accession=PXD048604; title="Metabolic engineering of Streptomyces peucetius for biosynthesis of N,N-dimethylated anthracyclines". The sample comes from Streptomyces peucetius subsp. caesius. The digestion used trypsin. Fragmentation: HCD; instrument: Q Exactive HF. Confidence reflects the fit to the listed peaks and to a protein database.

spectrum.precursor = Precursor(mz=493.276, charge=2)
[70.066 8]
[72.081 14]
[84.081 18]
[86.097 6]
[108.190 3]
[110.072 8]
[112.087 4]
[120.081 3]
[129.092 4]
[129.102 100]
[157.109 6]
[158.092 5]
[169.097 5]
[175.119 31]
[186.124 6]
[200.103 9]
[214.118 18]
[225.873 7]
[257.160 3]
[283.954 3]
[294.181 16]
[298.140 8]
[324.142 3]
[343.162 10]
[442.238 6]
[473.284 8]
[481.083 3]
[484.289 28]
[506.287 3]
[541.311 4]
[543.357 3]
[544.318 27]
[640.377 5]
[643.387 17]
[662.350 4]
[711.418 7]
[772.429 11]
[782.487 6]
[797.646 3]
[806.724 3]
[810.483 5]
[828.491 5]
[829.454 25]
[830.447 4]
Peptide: [Carbamidomethyl]-VGEVAANIR
Chance of being right: 85%
PTMs: carbamidomethylation on the N-terminus
Share of listed intensity explained: 61%
Bond coverage: 6 of 8
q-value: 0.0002
Source protein: Large ribosomal subunit protein uL6 (rplF, A0ABY6IA43)
Species: Streptomyces peucetius
Precursor neutral mass: 984.537 Da
Stretches of unproven order: A6-I8
Fragment annotation:
y1 175.12
y4 473.28
y5 544.32
y6 643.39
y7 772.43
y8 829.45
b2 214.12
b3 343.16
y1-H2O 157.11
y1-NH3 158.09
a1 129.10
a2 186.12
imm(V) 72.08
imm(L/I) 86.10
imm(R-NH3) 112.09